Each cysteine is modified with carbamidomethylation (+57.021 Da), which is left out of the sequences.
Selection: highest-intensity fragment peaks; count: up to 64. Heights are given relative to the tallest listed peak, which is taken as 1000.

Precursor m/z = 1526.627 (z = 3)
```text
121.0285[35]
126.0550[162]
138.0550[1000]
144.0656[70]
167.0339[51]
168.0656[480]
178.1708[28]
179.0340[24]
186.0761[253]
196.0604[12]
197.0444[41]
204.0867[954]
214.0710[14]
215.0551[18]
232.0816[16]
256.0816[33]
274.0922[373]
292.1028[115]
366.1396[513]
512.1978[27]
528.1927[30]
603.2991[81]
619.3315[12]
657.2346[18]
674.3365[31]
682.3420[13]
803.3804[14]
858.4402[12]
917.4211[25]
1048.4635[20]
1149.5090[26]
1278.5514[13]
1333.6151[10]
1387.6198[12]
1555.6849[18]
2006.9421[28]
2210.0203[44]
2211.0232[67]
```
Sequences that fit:
1. AVISMLNETMNEAPEETK plus an N-glycan near 2571 Da; its composition is open (fairly high, 90%)
Observed mass: 4576.859 Da
What each peak is: 138.0550 HexNAc fragment oxonium, 144.0656 HexNAc fragment oxonium, 168.0656 HexNAc-2H2O oxonium, 186.0761 HexNAc-H2O oxonium, 204.0867 HexNAc oxonium, 274.0922 NeuAc-H2O oxonium, 292.1028 NeuAc oxonium, 366.1396 HexHexNAc oxonium, 512.1978 HexHexNAcFuc oxonium, 528.1927 Hex2HexNAc oxonium, 603.2991 y(5), 657.2346 HexHexNAcNeuAc oxonium, 674.3365 y(6), 803.3804 y(7), 858.4402 b(8), 917.4211 y(8), 1048.4635 y(9), 1149.5090 y(10), 1278.5514 y(11), 1333.6151 b(12), 1387.6198 b(13)-NH3, 2006.9421 Y0, 2210.0203 Y1, 2211.0232 Y1 iso1

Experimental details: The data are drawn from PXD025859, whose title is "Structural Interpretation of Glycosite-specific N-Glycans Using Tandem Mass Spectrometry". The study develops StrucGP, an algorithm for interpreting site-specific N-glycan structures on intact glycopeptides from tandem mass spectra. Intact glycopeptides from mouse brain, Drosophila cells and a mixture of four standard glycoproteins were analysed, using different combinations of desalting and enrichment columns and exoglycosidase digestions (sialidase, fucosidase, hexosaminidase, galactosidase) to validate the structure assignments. The sample: organism: Mus musculus; material: brain; treatment: untreated; extract: C18 desalting, MAX then HILIC glycopeptide enrichment. The protease here was trypsin. The spectra come from Orbitrap Fusion Lumos, and fragmentation was by HCD.